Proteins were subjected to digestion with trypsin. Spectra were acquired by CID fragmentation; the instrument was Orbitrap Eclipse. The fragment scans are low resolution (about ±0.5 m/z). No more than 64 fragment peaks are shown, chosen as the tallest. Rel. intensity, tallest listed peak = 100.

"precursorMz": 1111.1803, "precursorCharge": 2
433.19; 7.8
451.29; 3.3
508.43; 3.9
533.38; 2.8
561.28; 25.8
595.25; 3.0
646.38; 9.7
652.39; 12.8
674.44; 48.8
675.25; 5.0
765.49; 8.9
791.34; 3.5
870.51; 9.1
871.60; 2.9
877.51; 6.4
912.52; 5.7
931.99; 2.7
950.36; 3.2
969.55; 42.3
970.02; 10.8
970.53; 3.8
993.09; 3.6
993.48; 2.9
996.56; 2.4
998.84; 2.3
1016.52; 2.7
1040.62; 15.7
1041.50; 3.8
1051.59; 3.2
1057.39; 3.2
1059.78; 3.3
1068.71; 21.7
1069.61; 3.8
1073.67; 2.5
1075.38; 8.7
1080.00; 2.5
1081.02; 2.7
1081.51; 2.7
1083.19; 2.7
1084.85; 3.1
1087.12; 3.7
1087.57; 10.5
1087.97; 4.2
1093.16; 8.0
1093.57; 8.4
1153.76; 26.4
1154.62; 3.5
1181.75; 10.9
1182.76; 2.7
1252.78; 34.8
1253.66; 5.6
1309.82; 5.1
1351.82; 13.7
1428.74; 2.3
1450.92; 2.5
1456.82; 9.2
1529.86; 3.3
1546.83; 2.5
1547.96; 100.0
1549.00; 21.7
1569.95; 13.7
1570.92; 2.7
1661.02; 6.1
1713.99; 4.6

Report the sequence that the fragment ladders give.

The precursor ion (m/z 1111.1803, charge 2+) has a neutral mass of 2220.346 Da.

For the y series, read from the C-terminus and start from water plus a proton (19.018):
y1 451.29: +432.27 = K(+304.21)
y2 508.43: +57.14 = G
y3 595.25: +86.82 = S
y4 652.39: +57.14 = G
y5 765.49: +113.10 = L/I
y6 912.52: +147.03 = F
y7 969.55: +57.03 = G
y8 1040.62: +71.07 = A
y9 1153.76: +113.14 = L/I
y10 1252.78: +99.02 = V
y11 1351.82: +99.04 = V
y12 1450.92: +99.10 = V
y13 1547.96: +97.04 = P
y14 1661.02: +113.06 = L/I
Between the last y ion and the whole peptide (MH+): 560.33 = tentatively Q + Q, after taking off the terminal +304.21

Beginning at a proton (1.007), read the b ions from the N-terminus:
b1 433.19: +432.18 = Q with the terminal +304.21
b2 561.28: +128.09 = Q
b3 674.44: +113.16 = L/I
b5 870.51: +196.07 = maybe P + V; order not shown
b7 1068.71: +198.20 = maybe P + T, or V + V; order not shown
b8 1181.75: +113.04 = L/I
b? 1309.82: +128.07 = maybe Q, or A + G; order not shown
b? 1456.82: +147.00 = F
b? 1569.95: +113.13 = L/I
b? 1713.99: +144.04 = maybe G + S; order not shown
Remaining mass between the last b ion and MH+ - H2O: 489.35 = maybe G + K(+304.21); order not shown

Matched peptide: [TMTpro]-QQIPVVVLAGFLGSGK[TMTpro]. Calculated mass: 2220.349 Da. The masses do not tell L from I, so that choice is not read from the ladders.

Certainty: 0.99
Peak assignments:
1547.96	y13
674.44	b3
969.55	y7
1252.78	y10
1153.76	y9
561.28	b2
1068.71	b7
1549.00	y13 isotope
1040.62	y8
1569.95	b12
1351.82	y11
652.39	y4
1181.75	b8
646.38	a3
1456.82	b11
870.51	b5
765.49	y5
433.19	b1
1661.02	y14
912.52	y6
1253.66	y10 isotope
1309.82	b10
675.25	b3 isotope
1713.99	b14
508.43	y2
1041.50	y8 isotope
1069.61	b7 isotope
1154.62	y9 isotope
1529.86	y13-H2O
451.29	y1
1051.59	b7-NH3
595.25	y3
871.60	b5 isotope
533.38	a2
1182.76	b8 isotope
1570.92	b12 isotope
1450.92	y12